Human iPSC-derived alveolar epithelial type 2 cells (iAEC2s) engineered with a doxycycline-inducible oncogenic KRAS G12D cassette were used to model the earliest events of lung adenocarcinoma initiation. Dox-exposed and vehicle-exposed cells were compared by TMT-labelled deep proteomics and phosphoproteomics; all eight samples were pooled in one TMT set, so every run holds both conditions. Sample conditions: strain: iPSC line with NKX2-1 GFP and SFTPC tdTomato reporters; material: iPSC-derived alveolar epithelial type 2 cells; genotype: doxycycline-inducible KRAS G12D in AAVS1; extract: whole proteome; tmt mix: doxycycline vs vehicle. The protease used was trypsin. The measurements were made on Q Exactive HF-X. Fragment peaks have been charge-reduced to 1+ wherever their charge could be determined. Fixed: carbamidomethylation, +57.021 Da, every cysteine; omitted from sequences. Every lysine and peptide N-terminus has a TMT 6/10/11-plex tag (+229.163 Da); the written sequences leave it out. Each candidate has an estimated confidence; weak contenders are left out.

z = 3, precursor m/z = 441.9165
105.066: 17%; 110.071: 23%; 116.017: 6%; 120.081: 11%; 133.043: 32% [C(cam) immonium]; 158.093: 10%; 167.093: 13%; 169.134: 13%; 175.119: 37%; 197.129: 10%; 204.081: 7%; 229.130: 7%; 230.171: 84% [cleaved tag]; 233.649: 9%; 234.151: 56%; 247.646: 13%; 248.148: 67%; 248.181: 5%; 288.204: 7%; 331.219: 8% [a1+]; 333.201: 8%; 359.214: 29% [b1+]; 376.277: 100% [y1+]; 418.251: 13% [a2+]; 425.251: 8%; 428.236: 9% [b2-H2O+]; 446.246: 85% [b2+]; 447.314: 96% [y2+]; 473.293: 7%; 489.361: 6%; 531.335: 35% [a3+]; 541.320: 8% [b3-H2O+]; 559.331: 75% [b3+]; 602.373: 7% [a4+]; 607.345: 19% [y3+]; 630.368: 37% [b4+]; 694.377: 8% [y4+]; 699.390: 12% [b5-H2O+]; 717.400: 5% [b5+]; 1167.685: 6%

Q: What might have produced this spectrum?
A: ESLASCAK, 0.99

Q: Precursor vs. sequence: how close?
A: Since the calculated m/z is 441.9163, the error works out to +0.5 ppm.